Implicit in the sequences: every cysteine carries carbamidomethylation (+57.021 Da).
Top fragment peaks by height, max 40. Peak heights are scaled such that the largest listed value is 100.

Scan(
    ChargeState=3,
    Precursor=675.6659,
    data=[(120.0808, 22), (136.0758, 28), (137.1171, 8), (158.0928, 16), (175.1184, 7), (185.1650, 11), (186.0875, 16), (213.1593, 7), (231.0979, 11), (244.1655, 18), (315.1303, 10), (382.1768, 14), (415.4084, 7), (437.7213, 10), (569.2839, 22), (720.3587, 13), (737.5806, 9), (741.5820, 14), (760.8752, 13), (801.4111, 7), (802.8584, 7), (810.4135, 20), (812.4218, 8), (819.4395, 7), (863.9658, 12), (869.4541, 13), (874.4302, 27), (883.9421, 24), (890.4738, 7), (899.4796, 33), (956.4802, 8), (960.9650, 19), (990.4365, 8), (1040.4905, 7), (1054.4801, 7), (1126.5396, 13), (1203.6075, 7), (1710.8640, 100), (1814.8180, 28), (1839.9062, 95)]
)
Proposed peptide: NAESAIEALK[+8.0142]EYEPEMGK[+8.0142]
Conf.: highly likely
Modifications: a heavy SILAC label on K10 and a heavy SILAC label on K18 | Precursor mass error: +0.8 ppm | From protein: Sarcoplasmic/endoplasmic reticulum calcium ATPase 3 (ATP2A3, Q93084) | Residues: 111-128
Fragment annotation: 136.0758: immonium Y | 137.1171: y1-H2O+ | 158.0928: a2+ | 186.0875: b2+ | 315.1303: b3+ | 569.2839: y5+ | 720.3587: y12++ | 812.4218: y14++ | 990.4365: y8+ | 1126.5396: y9+ | 1710.8640: y15+ | 1839.9062: y16+

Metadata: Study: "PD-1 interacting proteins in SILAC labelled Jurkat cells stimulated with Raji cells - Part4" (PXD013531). Derived from Homo sapiens. Sample conditions: strain: Jurkat T cells with heavy-labelled Raji B cells; material: PD-1-OST affinity-purified complexes from cell lysate; extract: Strep-Tactin affinity purification. Protease: trypsin. Acquisition instrument: Orbitrap Fusion Lumos. Fragment m/z values are singly charged equivalents where a charge could be assigned, and as recorded otherwise.